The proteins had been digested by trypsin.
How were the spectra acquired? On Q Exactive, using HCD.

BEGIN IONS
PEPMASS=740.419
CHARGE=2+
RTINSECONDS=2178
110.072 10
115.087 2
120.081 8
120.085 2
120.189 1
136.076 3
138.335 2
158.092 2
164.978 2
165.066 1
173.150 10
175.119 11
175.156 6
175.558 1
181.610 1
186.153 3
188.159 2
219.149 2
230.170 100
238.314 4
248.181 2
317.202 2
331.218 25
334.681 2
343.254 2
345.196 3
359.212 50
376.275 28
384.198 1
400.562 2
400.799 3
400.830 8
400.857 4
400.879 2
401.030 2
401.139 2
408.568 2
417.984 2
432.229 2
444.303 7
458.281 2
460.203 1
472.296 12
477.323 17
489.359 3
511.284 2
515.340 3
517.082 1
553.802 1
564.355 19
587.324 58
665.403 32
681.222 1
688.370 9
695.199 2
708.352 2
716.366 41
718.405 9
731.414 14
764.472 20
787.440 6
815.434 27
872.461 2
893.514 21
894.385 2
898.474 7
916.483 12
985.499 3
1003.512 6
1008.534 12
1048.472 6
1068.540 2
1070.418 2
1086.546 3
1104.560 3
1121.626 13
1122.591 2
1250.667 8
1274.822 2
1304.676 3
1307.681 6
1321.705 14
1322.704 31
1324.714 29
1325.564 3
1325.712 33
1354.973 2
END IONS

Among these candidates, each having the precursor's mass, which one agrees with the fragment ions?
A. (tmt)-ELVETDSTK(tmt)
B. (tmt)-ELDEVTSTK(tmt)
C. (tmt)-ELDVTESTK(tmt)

Answer: B ((tmt)-ELDEVTSTK(tmt)). Per candidate, the matched b and y ions number 10 for A, 16 for B and 13 for C.

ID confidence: very strong, 99%
Annotation: 230.170 -> cleaved tag | 587.324 -> b3 | 359.212 -> b1 | 716.366 -> b4 | 665.403 -> y4 | 376.275 -> y1 | 815.434 -> b5 | 331.218 -> a1 | 893.514 -> y6 | 764.472 -> y5 | 564.355 -> y3 | 477.323 -> y2 | 731.414 -> p-H2O^2+ | 1121.626 -> y8 | 472.296 -> b2 | 1008.534 -> y7 | 916.483 -> b6 | 688.370 -> a4 | 444.303 -> a2 | 898.474 -> b6-H2O | 787.440 -> a5 | 1003.512 -> b7 | 985.499 -> b7-H2O | 1104.560 -> b8 | 1086.546 -> b8-H2O